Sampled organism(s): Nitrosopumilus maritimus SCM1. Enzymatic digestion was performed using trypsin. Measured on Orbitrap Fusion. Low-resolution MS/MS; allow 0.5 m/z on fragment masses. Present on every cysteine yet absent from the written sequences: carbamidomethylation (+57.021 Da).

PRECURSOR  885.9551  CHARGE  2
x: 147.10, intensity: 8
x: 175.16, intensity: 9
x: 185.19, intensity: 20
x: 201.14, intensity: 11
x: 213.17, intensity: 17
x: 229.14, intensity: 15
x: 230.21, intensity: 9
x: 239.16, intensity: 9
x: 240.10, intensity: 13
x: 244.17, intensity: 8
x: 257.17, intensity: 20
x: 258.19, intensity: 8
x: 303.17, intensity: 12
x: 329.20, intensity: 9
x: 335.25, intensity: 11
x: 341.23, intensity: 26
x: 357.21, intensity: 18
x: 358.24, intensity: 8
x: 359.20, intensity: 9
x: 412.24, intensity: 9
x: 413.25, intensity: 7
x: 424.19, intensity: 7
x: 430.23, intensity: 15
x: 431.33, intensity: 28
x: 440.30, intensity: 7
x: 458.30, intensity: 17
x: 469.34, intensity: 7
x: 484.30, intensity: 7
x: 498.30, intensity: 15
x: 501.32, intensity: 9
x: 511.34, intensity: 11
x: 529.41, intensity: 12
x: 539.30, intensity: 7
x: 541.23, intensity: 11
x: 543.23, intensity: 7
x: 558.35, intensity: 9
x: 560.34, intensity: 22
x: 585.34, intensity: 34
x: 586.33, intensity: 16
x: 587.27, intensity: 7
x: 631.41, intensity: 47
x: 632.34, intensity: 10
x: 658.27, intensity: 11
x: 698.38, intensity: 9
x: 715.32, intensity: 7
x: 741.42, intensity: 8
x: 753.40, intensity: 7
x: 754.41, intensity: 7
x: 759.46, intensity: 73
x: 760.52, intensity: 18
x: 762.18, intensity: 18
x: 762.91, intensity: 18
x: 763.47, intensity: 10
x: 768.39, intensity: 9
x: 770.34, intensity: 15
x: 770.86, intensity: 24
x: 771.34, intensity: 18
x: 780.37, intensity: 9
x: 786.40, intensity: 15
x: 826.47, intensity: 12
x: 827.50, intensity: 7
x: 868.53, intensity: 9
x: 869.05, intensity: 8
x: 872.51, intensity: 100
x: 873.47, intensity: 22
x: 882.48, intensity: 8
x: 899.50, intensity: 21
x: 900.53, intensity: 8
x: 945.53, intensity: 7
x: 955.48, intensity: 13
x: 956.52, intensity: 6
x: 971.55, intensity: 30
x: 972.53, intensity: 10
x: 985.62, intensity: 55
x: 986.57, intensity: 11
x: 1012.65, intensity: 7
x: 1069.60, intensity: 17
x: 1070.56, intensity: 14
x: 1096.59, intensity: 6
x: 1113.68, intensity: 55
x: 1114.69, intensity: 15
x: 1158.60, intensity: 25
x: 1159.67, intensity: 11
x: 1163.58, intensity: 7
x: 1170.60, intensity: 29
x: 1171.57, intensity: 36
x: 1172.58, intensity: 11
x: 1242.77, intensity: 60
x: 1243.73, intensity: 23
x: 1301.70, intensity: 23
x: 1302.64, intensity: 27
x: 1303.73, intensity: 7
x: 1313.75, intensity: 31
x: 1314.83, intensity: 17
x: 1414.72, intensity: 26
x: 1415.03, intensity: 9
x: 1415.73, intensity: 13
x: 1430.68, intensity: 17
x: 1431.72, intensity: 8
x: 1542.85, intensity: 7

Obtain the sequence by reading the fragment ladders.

The precursor at m/z 885.9551 with charge 2+ has a neutral mass of 1769.896 Da.

Starting from water plus a proton (19.018), the y series reads from the C-terminus:
y1 175.16: +156.14 = R
y2 303.17: +128.01 = K/Q
y3 431.33: +128.16 = K/Q
y4 560.34: +129.01 = E
y5 631.41: +71.07 = A
y6 759.46: +128.05 = K/Q
y7 872.51: +113.05 = L/I
y8 985.62: +113.11 = L/I
y9 1113.68: +128.06 = K/Q
y10 1242.77: +129.09 = E
y11 1313.75: +70.98 = A
y12 1414.72: +100.97 = T
y13 1542.85: +128.13 = K/Q
Last y ion to MH+: 228.05 = a mass that would fit D + L/I, or E + V, or M + P, or N + N

For the b series, read from the N-terminus and start from a proton (1.007):
b2 229.14: +228.13 = a mass that would fit D + L/I, or E + V, or M + P, or N + N
b3 357.21: +128.07 = K/Q
b4 458.30: +101.09 = T
b5 529.41: +71.11 = A
b6 658.27: +128.86 = E
b7 786.40: +128.13 = K/Q
b8 899.50: +113.10 = L/I
b9 1012.65: +113.15 = L/I

These steps get as far as [228.13 Da](K/Q)TAE(K/Q)LL(K/Q)AE(K/Q)(K/Q)R, leaving the gaps open. Mass does not tell L from I, so L stands for either.

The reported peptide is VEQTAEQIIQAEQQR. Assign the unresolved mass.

- VE: calculated 228.111, observed 228.13
The whole peptide comes to 1769.891 Da, against 1769.896 measured.

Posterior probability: 0.99
Peak annotations: y1 (175.16), y2 (303.17), y3 (431.33), y4 (560.34), y5 (631.41), y6 (759.46), y7 (872.51), y8 (985.62), y9 (1113.68), y10 (1242.77), y11 (1313.75), y12 (1414.72), y13 (1542.85), b2 (229.14), b3 (357.21), b4 (458.30), b5 (529.41), b6 (658.27), b7 (786.40), b8 (899.50), b9 (1012.65), y4-NH3 (543.23), y6-H2O (741.42), y8-H2O^2+ (484.30), y9-NH3 (1096.59), b4-H2O (440.30), b5-H2O (511.34), b7-H2O (768.39), b8-NH3 (882.48), a2 (201.14), a3 (329.20), a4 (430.23), a5 (501.32), y5 isotope (632.34), y6 isotope (760.52), y7 isotope (873.47), b8 isotope (900.53), y8 isotope (986.57), y9 isotope (1114.69), y10 isotope (1243.73), y11 isotope (1314.83)